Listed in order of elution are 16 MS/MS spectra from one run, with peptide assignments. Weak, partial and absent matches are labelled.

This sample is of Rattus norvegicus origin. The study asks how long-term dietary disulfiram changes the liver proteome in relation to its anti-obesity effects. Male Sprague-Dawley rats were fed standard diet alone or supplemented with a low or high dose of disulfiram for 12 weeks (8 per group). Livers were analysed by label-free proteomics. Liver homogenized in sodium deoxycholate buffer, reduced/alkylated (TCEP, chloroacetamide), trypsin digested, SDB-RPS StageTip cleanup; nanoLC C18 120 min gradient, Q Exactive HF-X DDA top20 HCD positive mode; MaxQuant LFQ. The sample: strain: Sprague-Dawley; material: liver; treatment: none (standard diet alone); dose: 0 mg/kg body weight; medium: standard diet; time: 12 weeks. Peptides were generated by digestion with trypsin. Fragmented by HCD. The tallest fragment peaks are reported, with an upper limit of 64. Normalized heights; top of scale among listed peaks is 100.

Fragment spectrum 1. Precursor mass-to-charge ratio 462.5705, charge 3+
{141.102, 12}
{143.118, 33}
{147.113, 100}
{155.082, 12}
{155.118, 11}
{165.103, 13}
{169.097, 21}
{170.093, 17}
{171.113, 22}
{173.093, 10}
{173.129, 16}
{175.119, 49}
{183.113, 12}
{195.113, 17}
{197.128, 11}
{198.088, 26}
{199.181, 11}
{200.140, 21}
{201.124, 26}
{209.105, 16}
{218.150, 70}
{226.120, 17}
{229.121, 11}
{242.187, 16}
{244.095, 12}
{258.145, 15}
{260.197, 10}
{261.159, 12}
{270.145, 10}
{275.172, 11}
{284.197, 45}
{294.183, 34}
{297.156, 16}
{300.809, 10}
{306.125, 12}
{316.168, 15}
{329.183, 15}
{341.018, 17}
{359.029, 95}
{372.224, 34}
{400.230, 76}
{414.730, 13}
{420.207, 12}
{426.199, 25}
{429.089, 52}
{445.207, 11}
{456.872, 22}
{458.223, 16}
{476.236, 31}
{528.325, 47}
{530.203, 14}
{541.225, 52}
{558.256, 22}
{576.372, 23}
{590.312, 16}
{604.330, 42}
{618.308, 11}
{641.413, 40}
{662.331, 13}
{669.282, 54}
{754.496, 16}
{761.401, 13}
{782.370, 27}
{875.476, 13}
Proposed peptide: QSVED[-18.0106]QIKEEAK [0.70]; QSVE[-18.0106]DQIKEEAK [0.10]; QS[-18.0106]VEDQIKEEAK [0.05]; another sequence or form [0.15]
Positional isomers that this scan does not fully resolve.
Neutral mass: 1384.690 Da
Peaks accounted for, taking the likeliest candidate: y1 at 147.11; y2 at 218.15; b6 at 669.28; b5 at 541.23; y5 at 604.33; y4 at 476.24; b7 at 782.37; y2-NH3 at 201.12; b2-H2O at 198.09; b4-H2O at 426.20; y2-H2O at 200.14; y4-H2O at 458.22; b3-H2O at 297.16; y3-H2O at 329.18; y7-NH3++ at 414.73

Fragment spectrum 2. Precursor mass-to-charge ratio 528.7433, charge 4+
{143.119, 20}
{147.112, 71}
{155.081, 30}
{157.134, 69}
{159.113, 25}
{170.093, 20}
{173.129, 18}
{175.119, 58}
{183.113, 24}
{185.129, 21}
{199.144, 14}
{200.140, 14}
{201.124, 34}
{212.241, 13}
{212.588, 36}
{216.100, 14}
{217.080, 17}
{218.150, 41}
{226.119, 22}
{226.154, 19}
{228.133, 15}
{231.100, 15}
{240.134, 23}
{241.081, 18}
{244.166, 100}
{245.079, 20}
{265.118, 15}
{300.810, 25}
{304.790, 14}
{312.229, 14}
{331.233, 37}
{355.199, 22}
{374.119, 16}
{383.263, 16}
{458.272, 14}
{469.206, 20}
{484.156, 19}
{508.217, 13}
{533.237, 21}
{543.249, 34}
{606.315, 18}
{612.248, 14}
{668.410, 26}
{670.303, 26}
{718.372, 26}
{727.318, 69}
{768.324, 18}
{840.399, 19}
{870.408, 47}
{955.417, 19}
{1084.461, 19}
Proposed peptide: QKNN[+0.9840]GQNLEEDLGHC[+57.0215]EPK picked at isotope +1 [0.75]; QKN[+0.9840]NGQNLEEDLGHC[+57.0215]EPK picked at isotope +1 [0.10]; another sequence or form [0.15]
Neutral mass: 2110.944 Da (M+1 peak)
Peaks accounted for, taking the likeliest candidate: y2 at 244.17; y1 at 147.11; y6 at 727.32; b5 at 543.25; y5 at 670.30; b2-NH3 at 240.13; y3-H2O at 355.20; y4 at 533.24; b4-NH3 at 469.21; internal-GHC[+57.0215]E at 484.16; y9 at 1084.46; y7 at 840.40; y2-H2O at 226.15; y8 at 955.42; b7-NH3 at 768.32; internal-EED at 374.12

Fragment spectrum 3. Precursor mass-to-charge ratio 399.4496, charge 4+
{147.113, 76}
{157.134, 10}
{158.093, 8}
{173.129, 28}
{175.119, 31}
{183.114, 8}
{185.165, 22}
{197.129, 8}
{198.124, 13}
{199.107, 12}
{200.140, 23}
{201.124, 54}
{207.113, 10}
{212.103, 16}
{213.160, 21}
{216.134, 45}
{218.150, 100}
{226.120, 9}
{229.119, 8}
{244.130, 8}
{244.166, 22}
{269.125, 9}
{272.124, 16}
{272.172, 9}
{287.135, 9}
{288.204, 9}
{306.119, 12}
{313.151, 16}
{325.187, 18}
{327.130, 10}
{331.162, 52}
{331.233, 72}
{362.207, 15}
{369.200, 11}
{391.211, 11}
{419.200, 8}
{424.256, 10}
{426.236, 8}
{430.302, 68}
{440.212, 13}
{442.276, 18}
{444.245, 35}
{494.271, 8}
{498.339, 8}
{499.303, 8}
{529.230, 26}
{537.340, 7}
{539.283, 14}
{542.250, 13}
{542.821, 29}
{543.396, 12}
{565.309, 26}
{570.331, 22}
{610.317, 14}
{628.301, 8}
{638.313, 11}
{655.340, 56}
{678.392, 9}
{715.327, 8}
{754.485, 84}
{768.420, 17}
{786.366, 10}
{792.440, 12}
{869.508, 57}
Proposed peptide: N[+0.9840]SGHIVTVASVC[+57.0215]GHR [0.75]; another sequence or form [0.25]
Neutral mass: 1593.769 Da
Peaks accounted for: y1 at 175.12; y4 at 529.23; y3 at 369.20; y7 at 786.37; y5 at 628.30; y6 at 715.33; y1-NH3 at 158.09

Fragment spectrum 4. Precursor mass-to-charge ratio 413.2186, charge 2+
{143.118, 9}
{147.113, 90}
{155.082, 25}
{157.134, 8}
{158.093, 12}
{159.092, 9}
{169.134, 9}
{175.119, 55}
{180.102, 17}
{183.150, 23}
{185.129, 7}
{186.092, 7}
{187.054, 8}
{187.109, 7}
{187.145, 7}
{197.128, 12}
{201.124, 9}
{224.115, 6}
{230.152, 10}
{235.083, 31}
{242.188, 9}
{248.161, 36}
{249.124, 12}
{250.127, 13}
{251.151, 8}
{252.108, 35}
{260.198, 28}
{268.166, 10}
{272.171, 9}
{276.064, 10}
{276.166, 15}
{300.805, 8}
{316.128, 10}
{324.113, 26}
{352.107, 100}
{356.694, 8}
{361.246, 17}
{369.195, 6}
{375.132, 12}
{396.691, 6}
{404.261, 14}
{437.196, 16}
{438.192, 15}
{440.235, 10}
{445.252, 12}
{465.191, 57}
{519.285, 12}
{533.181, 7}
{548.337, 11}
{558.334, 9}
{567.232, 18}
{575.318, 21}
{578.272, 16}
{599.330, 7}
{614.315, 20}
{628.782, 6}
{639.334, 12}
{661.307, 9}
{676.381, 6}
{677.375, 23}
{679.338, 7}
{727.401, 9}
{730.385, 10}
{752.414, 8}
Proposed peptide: C[+39.9949]AHILTK [0.30]; another sequence or form [0.70]
Neutral mass: 824.423 Da
Peaks accounted for: b3 at 352.11; y1 at 147.11; b4 at 465.19; y2 at 248.16; a3 at 324.11; y3 at 361.25; a4 at 437.20; b5 at 578.27; y2-H2O at 230.15; b6-H2O at 661.31; a2 at 187.05

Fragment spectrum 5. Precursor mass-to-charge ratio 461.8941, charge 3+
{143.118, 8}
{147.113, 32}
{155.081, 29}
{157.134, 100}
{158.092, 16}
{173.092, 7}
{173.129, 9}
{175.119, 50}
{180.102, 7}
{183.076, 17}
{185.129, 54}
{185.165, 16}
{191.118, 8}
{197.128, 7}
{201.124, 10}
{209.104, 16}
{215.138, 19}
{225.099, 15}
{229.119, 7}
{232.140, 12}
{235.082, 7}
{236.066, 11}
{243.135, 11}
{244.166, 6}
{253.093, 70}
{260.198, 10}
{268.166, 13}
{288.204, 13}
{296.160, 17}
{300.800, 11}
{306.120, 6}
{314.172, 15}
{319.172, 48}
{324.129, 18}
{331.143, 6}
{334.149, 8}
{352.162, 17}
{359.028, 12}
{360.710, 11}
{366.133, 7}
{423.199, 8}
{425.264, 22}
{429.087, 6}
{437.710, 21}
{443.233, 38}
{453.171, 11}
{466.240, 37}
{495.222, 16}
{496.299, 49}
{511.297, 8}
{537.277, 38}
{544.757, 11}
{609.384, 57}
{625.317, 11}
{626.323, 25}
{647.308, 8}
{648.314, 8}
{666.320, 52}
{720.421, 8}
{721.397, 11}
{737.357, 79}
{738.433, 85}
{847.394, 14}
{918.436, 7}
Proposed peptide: [-18.0106]-EALVDHAEAFSGR [0.70]; another sequence or form [0.30]
Neutral mass: 1382.660 Da
Peaks accounted for: y7 at 737.36; y6 at 666.32; y1 at 175.12; y3 at 319.17; y5 at 537.28; y4 at 466.24; a2 at 155.08; y8++ at 437.71; internal-DHA at 324.13; b3 at 296.16; internal-VDH at 352.16; b2 at 183.08; y1-NH3 at 158.09; y9++ at 495.22; b8 at 847.39; a3 at 268.17; y2 at 232.14; y10++ at 544.76; internal-DHAE at 453.17; y6-H2O at 648.31; b6 at 647.31; internal-VDHA at 423.20; b9 at 918.44

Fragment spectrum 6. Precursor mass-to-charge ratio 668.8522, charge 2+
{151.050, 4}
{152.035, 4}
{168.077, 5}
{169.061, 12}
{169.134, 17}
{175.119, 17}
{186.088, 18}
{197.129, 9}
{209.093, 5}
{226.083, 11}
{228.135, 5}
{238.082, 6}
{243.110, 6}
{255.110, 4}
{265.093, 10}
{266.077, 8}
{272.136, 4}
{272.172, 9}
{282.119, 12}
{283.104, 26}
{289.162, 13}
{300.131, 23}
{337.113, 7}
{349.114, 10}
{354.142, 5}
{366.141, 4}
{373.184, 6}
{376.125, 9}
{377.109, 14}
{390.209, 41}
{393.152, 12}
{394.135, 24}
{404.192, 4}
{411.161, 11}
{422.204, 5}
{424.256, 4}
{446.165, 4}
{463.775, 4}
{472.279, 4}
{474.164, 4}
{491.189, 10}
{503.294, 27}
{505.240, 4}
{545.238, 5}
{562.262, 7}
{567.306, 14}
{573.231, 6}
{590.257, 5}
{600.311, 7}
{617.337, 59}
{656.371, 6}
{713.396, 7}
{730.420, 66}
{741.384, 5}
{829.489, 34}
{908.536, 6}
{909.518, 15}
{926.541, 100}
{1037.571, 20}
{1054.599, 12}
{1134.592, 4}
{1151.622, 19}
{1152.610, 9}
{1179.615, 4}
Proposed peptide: GQN[-17.0265]QPVLNITNR [0.75]; another sequence or form [0.25]
Neutral mass: 1335.690 Da
Peaks accounted for: y8 at 926.54; y6 at 730.42; y5 at 617.34; y3 at 390.21; y7 at 829.49; y4 at 503.29; b3 at 283.10; b4-NH3 at 394.14; y9-NH3 at 1037.57; y10 at 1151.62; b2 at 186.09; internal-PV-CO at 169.13; y1 at 175.12; y8-NH3 at 909.52; y10-H2O++ at 567.31; y2 at 289.16; b4-H2O at 393.15; y9 at 1054.60; b2-NH3 at 169.06; internal-QN[-17.0265] at 226.08; b4 at 411.16; b3-H2O at 265.09; b5-NH3 at 491.19; internal-PV at 197.13; b3-NH3 at 266.08; y5-NH3 at 600.31; y6-NH3 at 713.40; y8-H2O at 908.54; y3-NH3 at 373.18; b6-NH3 at 590.26; b2-H2O at 168.08; internal-N[-17.0265]QPV at 422.20; internal-QN[-17.0265]Q at 354.14; internal-LN at 228.14; y2-NH3 at 272.14; internal-PVLN at 424.26; y10-NH3 at 1134.59; a3 at 255.11; y8++ at 463.78

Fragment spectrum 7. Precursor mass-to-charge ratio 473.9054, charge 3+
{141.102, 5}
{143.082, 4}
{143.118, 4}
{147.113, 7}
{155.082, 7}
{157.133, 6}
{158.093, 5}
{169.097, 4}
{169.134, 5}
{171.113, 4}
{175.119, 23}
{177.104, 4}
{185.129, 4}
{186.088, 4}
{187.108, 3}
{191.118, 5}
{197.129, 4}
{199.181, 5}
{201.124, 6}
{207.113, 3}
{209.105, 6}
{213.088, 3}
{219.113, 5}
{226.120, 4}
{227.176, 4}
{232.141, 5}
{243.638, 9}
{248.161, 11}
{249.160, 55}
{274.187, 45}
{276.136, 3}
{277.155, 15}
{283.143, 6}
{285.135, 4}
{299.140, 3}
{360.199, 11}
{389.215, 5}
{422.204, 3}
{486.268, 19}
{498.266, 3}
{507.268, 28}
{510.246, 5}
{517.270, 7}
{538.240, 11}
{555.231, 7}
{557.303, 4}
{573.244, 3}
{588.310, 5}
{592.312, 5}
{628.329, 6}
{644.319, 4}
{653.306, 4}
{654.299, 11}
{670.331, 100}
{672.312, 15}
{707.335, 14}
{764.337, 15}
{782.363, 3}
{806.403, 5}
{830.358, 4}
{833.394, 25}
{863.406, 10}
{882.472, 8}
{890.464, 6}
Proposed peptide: [-18.0106]-EAAFHPEVAPDVR [0.75]; another sequence or form [0.25]
Neutral mass: 1418.694 Da
Peaks accounted for: y2 at 274.19; y1 at 175.12; y4 at 486.27; b7 at 764.34; b5 at 538.24; b8 at 863.41; y4++ at 243.64; y8 at 882.47; a2 at 155.08; y1-NH3 at 158.09; y3 at 389.22; a5 at 510.25; a3 at 226.12; y5 at 557.30

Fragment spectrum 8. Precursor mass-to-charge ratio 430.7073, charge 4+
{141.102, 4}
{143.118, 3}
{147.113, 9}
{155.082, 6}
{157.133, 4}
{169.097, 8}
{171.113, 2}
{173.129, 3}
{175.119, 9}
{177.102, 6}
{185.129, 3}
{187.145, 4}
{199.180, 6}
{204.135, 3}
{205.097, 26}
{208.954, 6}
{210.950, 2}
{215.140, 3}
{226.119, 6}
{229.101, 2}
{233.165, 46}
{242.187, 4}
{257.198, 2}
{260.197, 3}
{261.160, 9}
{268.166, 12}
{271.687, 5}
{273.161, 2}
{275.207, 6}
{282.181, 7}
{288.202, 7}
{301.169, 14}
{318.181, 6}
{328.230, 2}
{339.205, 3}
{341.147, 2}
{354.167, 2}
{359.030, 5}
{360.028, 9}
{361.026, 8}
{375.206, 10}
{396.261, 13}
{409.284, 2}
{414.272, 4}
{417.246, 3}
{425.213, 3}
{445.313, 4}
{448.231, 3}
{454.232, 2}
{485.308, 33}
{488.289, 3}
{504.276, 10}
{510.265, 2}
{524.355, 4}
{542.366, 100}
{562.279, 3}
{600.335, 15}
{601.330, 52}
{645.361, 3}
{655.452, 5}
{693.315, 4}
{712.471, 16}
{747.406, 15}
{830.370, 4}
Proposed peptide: PALIENDHHMNC[+57.0215]IR [0.90]
Molecular formula: C71H114N24O22S2 | Precursor error: +1.2 ppm | Neutral mass: 1718.800 Da | Residues whose order the peaks leave open: P1-A2, I4-H8
Peaks accounted for: y1 at 175.12; b2 at 169.10; y2 at 288.20; b3 at 282.18; a2 at 141.10; y5 at 693.32; y6 at 830.37; y4 at 562.28; y3 at 448.23

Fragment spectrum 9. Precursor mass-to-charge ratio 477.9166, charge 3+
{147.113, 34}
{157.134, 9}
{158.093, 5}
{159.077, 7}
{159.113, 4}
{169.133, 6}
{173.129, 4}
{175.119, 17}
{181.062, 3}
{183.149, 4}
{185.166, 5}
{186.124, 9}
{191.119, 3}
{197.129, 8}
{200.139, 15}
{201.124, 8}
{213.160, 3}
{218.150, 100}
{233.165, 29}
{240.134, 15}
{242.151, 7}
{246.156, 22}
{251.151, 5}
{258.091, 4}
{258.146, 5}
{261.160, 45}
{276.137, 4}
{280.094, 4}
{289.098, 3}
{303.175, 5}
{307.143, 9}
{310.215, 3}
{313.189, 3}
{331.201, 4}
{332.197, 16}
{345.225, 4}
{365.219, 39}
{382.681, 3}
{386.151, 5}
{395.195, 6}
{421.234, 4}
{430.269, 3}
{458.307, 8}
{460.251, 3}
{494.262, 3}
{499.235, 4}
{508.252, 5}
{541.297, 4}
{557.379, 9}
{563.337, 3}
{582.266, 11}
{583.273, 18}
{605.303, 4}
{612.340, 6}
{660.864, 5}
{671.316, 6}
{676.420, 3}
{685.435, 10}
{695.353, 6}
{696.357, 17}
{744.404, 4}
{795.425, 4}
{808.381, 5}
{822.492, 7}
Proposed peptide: none found
Neutral mass: 1430.728 Da

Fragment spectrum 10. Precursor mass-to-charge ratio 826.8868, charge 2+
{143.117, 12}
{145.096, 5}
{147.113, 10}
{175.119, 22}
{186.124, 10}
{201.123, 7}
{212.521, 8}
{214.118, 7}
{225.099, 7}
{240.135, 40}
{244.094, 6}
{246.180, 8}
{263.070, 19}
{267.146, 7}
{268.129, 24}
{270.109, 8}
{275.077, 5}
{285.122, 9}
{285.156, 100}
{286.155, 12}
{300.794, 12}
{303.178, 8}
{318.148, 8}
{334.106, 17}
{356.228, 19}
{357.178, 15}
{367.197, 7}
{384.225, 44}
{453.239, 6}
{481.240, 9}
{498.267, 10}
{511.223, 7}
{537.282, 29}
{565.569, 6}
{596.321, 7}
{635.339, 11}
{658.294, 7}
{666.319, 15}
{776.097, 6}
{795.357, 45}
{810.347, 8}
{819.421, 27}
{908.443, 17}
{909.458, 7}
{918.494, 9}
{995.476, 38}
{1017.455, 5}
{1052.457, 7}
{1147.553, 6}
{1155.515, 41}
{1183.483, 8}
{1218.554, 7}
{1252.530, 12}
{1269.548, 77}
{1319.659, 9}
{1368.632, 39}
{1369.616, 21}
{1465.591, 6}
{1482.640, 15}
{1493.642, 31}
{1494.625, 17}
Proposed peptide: K[+42.0106]NVNC[+57.0215]SIEESFQR [0.70]; [+42.0106]-KNVNC[+57.0215]SIEESFQR [0.15]
Positional isomers that this scan does not fully resolve.
Neutral mass: 1651.759 Da
Peaks accounted for, taking the likeliest candidate: b2 at 285.16; y10 at 1269.55; y6 at 795.36; b3 at 384.23; y9 at 1155.52; y11 at 1368.63; y8 at 995.48; y4 at 537.28; b2-NH3 at 268.13; y1 at 175.12; a3 at 356.23; y7 at 908.44; y5 at 666.32; y12 at 1482.64; a1 at 143.12; y10-NH3 at 1252.53; y2-NH3 at 286.16; internal-NV-CO at 186.12; b4 at 498.27; b4-NH3 at 481.24; y2 at 303.18; b2-H2O at 267.15; internal-NV at 214.12; b5 at 658.29; b3-NH3 at 367.20; internal-SI at 201.12

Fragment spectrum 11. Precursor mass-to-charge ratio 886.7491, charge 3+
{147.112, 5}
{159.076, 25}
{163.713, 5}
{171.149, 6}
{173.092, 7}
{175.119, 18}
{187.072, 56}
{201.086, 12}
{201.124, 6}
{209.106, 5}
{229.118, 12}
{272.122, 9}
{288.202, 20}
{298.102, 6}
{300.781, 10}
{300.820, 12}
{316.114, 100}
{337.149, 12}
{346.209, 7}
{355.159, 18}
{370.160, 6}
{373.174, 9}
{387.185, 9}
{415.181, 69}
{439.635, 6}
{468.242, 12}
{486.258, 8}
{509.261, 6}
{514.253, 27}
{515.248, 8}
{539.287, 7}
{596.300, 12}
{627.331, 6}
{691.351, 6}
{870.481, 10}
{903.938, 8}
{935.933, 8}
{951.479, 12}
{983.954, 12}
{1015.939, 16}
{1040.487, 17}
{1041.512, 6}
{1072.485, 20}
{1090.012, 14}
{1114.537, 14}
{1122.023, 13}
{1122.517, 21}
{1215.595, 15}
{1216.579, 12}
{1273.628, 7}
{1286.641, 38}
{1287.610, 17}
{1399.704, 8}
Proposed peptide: DAEVVLC[+57.0215]GGTESM[+15.9949]SQSPYSVRNVR picked at isotope +1 [0.90]
Molecular formula: C108H177N33O41S2 | Neutral mass: 2657.225 Da (M+1 peak) | Residues whose order the peaks leave open: D1-A2, G8-Q15, S16-V23
Peaks accounted for: b3 at 316.11; b4 at 415.18; b2 at 187.07; b5 at 514.25; a2 at 159.08; y20++ isotope at 1122.52; y19++ at 1072.49; y1 at 175.12; y19-CH4SO++ at 1040.49; y18++ at 1015.94; y20++ at 1122.02; y18-CH4SO++ at 983.95; internal-AE at 201.09; internal-EV at 229.12; a4 at 387.19; y17-CH4SO++ at 903.94; y17++ at 935.93; internal-AE-CO at 173.09; y9++ at 539.29; internal-EV-CO at 201.12; b6 at 627.33; b3-H2O at 298.10

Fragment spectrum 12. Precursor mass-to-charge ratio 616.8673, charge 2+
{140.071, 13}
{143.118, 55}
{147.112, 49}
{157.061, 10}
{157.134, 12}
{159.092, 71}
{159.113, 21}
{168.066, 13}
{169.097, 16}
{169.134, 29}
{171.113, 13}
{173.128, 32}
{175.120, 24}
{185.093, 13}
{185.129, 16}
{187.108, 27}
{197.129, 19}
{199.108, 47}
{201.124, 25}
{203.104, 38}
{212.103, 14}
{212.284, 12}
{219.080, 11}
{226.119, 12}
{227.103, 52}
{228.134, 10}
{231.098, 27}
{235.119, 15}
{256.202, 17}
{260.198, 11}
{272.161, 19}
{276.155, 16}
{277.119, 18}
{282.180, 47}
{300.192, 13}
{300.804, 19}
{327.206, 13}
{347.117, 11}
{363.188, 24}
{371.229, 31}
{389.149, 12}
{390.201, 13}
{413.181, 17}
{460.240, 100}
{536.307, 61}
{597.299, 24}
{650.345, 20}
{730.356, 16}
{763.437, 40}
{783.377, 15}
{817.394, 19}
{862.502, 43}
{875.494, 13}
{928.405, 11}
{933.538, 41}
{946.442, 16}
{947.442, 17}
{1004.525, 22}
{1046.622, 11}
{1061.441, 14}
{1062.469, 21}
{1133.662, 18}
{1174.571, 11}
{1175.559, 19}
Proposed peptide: VSLAVLNP[+15.9949]YIK [0.75]; another sequence or form [0.25]
Neutral mass: 1231.720 Da
Peaks accounted for: y4 at 536.31; y1 at 147.11; b3-H2O at 282.18; y7 at 862.50; y8 at 933.54; y6 at 763.44; b4 at 371.23; b2 at 187.11; a2 at 159.11; y5 at 650.35; internal-SLA at 272.16; y10 at 1133.66; b2-H2O at 169.10; b3 at 300.19; internal-P[+15.9949]YI at 390.20; y2 at 260.20; y9 at 1046.62

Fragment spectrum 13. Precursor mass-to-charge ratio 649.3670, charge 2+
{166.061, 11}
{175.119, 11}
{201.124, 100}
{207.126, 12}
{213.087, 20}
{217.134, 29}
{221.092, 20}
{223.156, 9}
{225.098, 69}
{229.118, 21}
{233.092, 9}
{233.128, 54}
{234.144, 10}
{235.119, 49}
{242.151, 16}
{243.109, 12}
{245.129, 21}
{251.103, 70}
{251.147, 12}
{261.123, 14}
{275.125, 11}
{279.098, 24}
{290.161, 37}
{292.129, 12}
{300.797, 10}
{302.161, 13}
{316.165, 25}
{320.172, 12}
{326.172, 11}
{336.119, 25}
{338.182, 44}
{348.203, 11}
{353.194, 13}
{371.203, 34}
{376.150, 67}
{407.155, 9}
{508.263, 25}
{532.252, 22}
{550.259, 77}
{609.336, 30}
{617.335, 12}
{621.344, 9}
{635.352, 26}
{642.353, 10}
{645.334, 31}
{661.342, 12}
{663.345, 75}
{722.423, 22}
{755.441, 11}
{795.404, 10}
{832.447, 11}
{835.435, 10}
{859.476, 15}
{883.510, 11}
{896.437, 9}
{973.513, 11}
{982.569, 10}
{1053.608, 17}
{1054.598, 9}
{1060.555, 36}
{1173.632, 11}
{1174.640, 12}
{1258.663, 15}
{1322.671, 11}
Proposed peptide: PFAVQLSGHLTK [0.50]; another sequence or form [0.50]
Neutral mass: 1296.719 Da
Peaks accounted for: a2 at 217.13; b3 at 316.17; b2 at 245.13; y10 at 1053.61; y8 at 883.51; y7 at 755.44; y9 at 982.57; y6 at 642.35

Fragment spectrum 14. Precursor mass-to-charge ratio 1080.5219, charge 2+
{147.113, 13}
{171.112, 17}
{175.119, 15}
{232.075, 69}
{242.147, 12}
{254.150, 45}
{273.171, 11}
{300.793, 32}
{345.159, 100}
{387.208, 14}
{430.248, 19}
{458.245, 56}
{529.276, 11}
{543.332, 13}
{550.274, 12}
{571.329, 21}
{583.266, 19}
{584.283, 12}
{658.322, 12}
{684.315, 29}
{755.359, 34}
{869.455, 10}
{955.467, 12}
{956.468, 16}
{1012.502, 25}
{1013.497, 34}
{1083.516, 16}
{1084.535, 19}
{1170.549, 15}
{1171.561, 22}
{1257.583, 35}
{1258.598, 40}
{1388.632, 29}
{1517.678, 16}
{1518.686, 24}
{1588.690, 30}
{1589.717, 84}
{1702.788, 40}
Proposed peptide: AC[+57.0215]LLIAEMSSAGSLATGDYTK picked at isotope +1 [0.99]
Molecular formula: C91H151N23O33S2 | Neutral mass: 2159.029 Da (M+1 peak) | Residues whose order the peaks leave open: A1-C2, S13-L14, G17-T20
Peaks accounted for: b3 at 345.16; b2 at 232.08; b4 at 458.25; y13 at 1257.58; y7 at 755.36; y10 isotope at 1013.50; y16 at 1588.69; y14 at 1388.63; y6 at 684.32; y10 at 1012.50; y15 isotope at 1518.69; y12 isotope at 1171.56; b5 at 571.33; a4 at 430.25; y5 at 583.27; y15 at 1517.68; y9 isotope at 956.47; y11 at 1083.52; y12 at 1170.55; internal-C[+57.0215]LL at 387.21; a5 at 543.33; y1 at 147.11; y9 at 955.47

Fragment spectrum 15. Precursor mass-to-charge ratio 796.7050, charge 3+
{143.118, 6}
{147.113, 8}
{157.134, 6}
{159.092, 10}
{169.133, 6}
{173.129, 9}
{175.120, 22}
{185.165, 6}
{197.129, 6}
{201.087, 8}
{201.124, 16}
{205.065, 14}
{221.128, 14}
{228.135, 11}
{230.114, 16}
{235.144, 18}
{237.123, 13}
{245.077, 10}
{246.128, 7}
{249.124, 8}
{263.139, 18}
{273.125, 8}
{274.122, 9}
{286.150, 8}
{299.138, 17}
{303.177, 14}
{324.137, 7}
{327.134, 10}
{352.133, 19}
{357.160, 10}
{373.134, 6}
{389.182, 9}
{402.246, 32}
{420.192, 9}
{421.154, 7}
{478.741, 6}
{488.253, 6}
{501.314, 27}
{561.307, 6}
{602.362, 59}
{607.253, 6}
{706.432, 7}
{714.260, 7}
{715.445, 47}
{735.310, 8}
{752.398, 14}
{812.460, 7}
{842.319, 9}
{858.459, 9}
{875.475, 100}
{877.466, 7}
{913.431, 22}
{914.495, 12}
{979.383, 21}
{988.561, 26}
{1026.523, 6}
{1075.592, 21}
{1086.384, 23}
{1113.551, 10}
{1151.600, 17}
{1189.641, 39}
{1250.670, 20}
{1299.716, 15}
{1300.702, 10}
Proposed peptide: M[+31.9898]GFC[+57.0215]SVQEDINSLC[+57.0215]LTVVQR [0.80]; another sequence or form [0.20]
Neutral mass: 2387.093 Da
Peaks accounted for: y7 at 875.48; y5 at 602.36; y6 at 715.45; y10 at 1189.64; y3 at 402.25; y4 at 501.31; y8 at 988.56; b9 at 1086.38; y1 at 175.12; y9 at 1075.59; internal-SL at 201.12; y2 at 303.18; internal-VQ at 228.14; internal-ED at 245.08; internal-LC[+57.0215] at 274.12; internal-SL-CO at 173.13; b7 at 842.32; y7-NH3 at 858.46; y2-NH3 at 286.15; internal-LC[+57.0215]-CO at 246.13; b6 at 714.26; internal-LC[+57.0215]LT at 488.25; internal-QED at 373.13

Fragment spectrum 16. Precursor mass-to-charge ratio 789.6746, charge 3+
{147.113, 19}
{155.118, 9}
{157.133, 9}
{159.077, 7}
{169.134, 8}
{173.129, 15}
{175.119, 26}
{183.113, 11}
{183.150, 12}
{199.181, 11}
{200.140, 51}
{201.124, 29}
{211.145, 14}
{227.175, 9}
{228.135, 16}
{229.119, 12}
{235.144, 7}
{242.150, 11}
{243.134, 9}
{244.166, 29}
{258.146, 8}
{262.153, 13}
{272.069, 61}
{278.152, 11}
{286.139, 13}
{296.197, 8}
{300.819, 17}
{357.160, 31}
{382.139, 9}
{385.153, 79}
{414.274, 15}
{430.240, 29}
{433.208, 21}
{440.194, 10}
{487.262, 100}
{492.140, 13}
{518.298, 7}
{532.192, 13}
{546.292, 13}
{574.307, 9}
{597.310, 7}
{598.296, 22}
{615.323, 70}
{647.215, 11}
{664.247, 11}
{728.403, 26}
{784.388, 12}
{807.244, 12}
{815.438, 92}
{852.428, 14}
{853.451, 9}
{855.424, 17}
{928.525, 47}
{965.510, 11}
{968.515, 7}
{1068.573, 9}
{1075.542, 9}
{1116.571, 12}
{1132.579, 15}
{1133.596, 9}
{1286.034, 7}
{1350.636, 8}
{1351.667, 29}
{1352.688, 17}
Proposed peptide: C[+57.0215]Q[-17.0265]LM[+15.9949]DC[+57.0215]SEDLGMLSIQGPASR [0.75]; another sequence or form [0.25]
Neutral mass: 2366.002 Da
Peaks accounted for: y5 at 487.26; y8 at 815.44; b3 at 385.15; y6 at 615.32; b2 at 272.07; y9 at 928.53; a3 at 357.16; y4 at 430.24; internal-LS at 201.12; y7 at 728.40; y1 at 175.12; y6-NH3 at 598.30; internal-LS-CO at 173.13; internal-DC[+57.0215]SE at 492.14; b4 at 532.19; internal-DLG at 286.14; y2 at 262.15; y11 at 1116.57; internal-DL at 229.12; b6 at 807.24; internal-IQ at 242.15; b5 at 647.22; internal-LS-H2O at 183.11; internal-AS at 159.08; y6-H2O at 597.31